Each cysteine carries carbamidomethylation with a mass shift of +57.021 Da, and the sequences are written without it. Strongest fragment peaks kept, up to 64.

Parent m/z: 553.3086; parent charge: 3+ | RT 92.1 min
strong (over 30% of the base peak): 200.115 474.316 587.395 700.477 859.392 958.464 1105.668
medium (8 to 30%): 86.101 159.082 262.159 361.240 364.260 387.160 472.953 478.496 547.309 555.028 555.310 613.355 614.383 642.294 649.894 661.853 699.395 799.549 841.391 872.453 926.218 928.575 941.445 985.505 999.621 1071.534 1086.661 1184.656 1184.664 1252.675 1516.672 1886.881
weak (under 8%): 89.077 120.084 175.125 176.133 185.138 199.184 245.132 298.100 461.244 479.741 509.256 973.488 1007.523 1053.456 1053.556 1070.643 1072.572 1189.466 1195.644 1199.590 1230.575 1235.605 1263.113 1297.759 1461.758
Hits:
- AQVSDASAEVLLLVSR	highly likely
Modifications: none
Formula: C71H124N20O25
Monoisotopic mass: 1656.9046 Da
Matched intensity: 45%
Backbone bonds with an ion: 7 of 15
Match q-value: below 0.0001
Neutral mass: 1656.904 Da
Order not fixed by the main ion series: A1-A6, L13-R16
Fragment matches:
y4+: 474.316
precursor-H2O+++: 547.309
y5+: 587.395
y6+: 700.477
y7+: 799.549
b9-H2O+: 841.391
b9+: 859.392
y8+: 928.575
b10-NH3+: 941.445
b10+: 958.464
y9+: 999.621
b11+: 1071.534
y10+: 1086.661

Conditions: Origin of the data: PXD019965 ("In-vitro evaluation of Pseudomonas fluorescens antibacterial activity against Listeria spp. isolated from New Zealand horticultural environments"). The sample originates from Pseudomonas fluorescens. Conditions of this sample: material: cells; medium: BHI broth; time: 24 h growth; extract: whole-cell lysate, tryptic digest. Proteins were digested with trypsin. The peptides were measured on TripleTOF 6600.